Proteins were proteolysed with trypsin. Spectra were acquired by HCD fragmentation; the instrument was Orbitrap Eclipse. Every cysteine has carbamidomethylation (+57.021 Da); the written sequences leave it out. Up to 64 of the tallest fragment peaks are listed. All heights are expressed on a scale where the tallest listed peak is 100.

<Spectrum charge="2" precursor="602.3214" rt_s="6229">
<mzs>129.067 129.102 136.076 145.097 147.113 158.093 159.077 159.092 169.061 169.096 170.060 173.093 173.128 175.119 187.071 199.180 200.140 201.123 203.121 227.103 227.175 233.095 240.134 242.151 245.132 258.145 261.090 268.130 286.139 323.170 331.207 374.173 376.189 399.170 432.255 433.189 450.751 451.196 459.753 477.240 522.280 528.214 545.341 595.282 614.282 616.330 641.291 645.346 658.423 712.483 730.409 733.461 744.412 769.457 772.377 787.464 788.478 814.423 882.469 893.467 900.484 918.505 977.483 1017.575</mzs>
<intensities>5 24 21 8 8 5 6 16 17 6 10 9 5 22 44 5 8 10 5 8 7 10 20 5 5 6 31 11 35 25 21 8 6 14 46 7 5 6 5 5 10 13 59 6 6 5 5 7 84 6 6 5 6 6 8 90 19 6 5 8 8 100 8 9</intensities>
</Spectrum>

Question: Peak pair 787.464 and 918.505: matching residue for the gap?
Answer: Observed difference: 131.041. Matching residue: methionine (M). Residue mass: 131.040.

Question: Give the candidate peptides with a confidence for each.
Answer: EGVMELLTGVR [0.99]

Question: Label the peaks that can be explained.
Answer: 158.093: y1-NH3, 159.077: a2, 169.061: b2-H2O, 175.119: y1, 187.071: b2, 199.180: int LL-CO, 227.175: int LL, 233.095: int ME-CO, 258.145: a3, 261.090: int ME, 268.130: b3-H2O, 286.139: b3, 331.207: y3, 374.173: int MEL, 399.170: b4-H2O, 432.255: y4, 450.751: y8-H2O^2, 459.753: y8^2, 528.214: b5-H2O, 545.341: y5, 641.291: b6-H2O, 658.423: y6, 769.457: y7-H2O, 787.464: y7, 918.505: y8, 1017.575: y9